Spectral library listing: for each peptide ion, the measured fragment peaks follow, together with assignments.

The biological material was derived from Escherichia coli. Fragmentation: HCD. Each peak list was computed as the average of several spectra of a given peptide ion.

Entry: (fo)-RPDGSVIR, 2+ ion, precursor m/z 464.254
120.081[30.33]
129.103[16.49]
130.086[6.82]
143.082[11.48]
143.118[27.03]
147.113[7.67]
156.113[5.28]
157.108[6.01] a1
158.093[25.74] y1-NH3
171.113[10.48]
175.119[100.00] y1
185.104[33.14] b1
190.098[10.46]
199.180[5.40]
213.087[4.52] internal PD
216.099[12.54]
257.160[5.18] y5-H2O(2+)
271.177[9.57] y2-NH3
305.161[32.40]
315.167[6.66] y6-NH3(2+)
345.225[7.06]
372.206[9.64] y7(2+)
376.198[6.33]
397.183[24.28] b3
434.731[6.79]
441.744[14.23]
444.294[18.90]
447.236[10.89]
497.268[7.34]
531.326[42.04] y5
541.237[13.44] b5
543.363[20.88]
612.311[19.65] a6
640.307[32.31] b6
646.352[13.18] y6
671.419[4.78]
725.396[12.01] y7-H2O
743.406[23.07] y7
753.396[9.22] b7
758.453[30.13]
Confidence: near certain